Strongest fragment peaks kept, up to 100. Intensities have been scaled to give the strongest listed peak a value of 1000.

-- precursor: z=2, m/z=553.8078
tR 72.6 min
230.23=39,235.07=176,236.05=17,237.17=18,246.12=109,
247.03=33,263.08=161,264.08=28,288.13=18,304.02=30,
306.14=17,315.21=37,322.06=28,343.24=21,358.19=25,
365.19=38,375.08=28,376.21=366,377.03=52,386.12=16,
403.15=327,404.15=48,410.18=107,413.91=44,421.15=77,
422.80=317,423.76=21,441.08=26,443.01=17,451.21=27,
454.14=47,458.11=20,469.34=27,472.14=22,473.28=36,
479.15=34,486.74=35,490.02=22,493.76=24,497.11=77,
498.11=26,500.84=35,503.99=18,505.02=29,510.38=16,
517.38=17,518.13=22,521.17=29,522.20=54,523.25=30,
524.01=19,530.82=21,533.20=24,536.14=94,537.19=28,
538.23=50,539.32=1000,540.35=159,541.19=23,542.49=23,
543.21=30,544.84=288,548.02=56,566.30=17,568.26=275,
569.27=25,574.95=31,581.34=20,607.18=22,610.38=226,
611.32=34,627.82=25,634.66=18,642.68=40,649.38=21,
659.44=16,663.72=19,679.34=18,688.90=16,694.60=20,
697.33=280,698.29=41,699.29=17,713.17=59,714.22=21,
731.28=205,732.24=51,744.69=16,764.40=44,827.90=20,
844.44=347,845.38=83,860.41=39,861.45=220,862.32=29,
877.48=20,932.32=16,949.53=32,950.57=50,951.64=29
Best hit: YVFSAYK[TMT6plex] (confident)
Modified residues: a TMT 6/10/11-plex tag on K7 | Monoisotopic mass: 1105.6011 Da | Precursor mass error: -0.0 ppm | Cleavages seen: 5 of 6 | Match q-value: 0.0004 | Neutral mass: 1105.601 Da | Residues whose order the peaks leave open: Y1-V2
Annotation: 235.07: a2, 246.12: b2-NH3, 263.08: b2, 358.19: y1-H2O, 376.21: y1, 377.03: y1 M+1, 410.18: b3, 422.80: y5++, 479.15: b4-H2O, 497.11: b4, 498.11: b4 M+1, 539.32: y2, 540.35: y2 M+1, 544.84: parent-H2O++, 568.26: b5, 569.27: b5 M+1, 610.38: y3, 611.32: y3 M+1, 697.33: y4, 698.29: y4 M+1, 731.28: b6, 732.24: b6 M+1, 844.44: y5, 845.38: y5 M+1

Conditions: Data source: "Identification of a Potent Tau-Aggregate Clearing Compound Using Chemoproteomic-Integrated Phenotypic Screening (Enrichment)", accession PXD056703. Species sampled: Homo sapiens. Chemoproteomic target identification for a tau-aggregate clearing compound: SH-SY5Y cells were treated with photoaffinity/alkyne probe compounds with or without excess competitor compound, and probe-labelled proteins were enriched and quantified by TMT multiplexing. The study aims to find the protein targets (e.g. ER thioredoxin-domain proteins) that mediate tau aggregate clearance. Live SH-SY5Y cells treated with probe (5 µM) ± competitor (25 µM) 30 min; lysis, CuAAC click to biotin-azide, MeOH/CHCl3 precipitation, reduction/alkylation, streptavidin enrichment, on-bead trypsin digestion, TMT labelling, fractionation; Orbitrap Fusion Lumos. Conditions of this sample: strain: SH-SY5Y; material: cell lysate; extract: streptavidin enrichment of probe-labelled proteins. The enzyme used for digestion was trypsin. The mass spectrometer used was Orbitrap Fusion Lumos, with CID as the fragmentation method. Fragment m/z values are accurate only to about 0.5.